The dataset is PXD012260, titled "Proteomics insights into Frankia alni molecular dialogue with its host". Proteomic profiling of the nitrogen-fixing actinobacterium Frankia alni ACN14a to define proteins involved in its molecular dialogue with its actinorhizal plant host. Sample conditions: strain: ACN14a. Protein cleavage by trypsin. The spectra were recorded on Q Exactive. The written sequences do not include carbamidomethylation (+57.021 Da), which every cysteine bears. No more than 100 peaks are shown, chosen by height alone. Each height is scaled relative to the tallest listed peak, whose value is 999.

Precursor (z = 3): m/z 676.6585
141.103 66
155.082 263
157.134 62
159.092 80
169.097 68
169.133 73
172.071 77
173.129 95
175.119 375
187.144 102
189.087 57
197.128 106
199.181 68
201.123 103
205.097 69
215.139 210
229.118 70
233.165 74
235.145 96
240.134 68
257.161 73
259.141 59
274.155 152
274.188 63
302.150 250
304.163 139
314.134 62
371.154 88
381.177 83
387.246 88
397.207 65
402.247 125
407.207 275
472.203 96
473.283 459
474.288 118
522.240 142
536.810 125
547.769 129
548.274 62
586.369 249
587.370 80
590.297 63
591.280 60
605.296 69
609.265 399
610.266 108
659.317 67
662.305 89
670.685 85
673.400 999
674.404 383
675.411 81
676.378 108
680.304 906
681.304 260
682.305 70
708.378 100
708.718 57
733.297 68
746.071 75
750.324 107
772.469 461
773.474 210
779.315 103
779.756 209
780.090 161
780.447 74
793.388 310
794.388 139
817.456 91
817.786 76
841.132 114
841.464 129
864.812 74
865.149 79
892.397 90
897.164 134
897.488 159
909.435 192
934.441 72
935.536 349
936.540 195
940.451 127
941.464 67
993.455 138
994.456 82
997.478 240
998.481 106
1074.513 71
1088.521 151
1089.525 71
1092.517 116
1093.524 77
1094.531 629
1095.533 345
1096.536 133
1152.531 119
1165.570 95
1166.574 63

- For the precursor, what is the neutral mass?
  2026.954 Da, from (m/z − 1.00728) × 3.

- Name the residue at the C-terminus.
  R = arginine.

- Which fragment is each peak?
  * 680.304 = y6
* 1094.531 = y10
* 609.265 = y5
* 175.119 = y1
* 1095.533 = y10 M+1
* 793.388 = y7
* 407.207 = y3
* 681.304 = y6 M+1
* 302.150 = int PGF
* 997.478 = y9
* 1088.521 = b11
* 522.240 = y4
* 304.163 = b3
* 794.388 = y7 M+1
* 1096.536 = y10 M+2
* 547.769 = y10++
* 940.451 = y8
* 610.266 = y5 M+1
* 750.324 = b7
* 998.481 = y9 M+1
* 1165.570 = y11
* 934.441 = b9
* 1089.525 = b11 M+1
* 682.305 = y6 M+2
* 205.097 = b2
* 733.297 = b7-NH3
* 590.297 = b6
* 1166.574 = y11 M+1
* 548.274 = y10++ M+1
* 259.141 = y2-NH3

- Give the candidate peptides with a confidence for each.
  1) FGVTANCIAPGFIASDMTR (prob. 0.99)
Probable co-eluting peptide: TSGYLTGPTDVYVSLAQVR, charge 3, m/z 676.35; its peaks: b2 189.087, y2 274.188, y3 402.247, y4 473.283, y5 586.369, y6 673.400, y7 772.469, y8 935.536, b10 993.455, b11 1092.517